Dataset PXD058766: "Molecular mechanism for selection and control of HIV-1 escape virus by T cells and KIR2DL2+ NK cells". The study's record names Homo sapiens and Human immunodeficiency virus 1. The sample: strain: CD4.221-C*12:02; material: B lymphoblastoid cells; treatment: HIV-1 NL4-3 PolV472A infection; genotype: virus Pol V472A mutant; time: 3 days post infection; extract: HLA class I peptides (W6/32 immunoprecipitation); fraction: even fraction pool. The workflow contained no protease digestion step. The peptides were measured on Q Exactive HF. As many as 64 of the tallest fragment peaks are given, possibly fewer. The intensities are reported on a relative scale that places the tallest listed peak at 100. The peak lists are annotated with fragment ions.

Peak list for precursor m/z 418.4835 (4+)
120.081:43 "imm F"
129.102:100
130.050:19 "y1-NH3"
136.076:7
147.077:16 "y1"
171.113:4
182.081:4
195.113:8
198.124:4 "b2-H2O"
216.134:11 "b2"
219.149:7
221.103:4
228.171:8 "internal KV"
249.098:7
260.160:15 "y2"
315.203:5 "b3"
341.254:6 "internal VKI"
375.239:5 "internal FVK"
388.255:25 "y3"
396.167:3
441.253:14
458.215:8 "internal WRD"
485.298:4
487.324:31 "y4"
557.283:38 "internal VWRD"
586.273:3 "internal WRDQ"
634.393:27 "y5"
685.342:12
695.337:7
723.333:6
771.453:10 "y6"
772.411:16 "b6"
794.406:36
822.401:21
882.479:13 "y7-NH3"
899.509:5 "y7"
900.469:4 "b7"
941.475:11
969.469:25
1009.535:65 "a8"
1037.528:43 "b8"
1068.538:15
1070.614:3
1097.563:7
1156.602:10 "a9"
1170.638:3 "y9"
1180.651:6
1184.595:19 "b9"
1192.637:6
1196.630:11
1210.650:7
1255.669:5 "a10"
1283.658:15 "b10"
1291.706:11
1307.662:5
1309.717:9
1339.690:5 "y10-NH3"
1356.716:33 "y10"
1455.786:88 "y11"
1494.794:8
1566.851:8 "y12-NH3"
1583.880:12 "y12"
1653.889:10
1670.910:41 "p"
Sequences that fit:
1. SKVWRDQHFVKIQ	99%
PTMs: none | Elemental formula: C77H119N23O19 | Bond coverage: 11 of 12 | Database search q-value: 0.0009 | From protein: Transferrin receptor protein 1 (TFRC, P02786) | Protein positions: 179-191 | Neutral mass: 1669.905 Da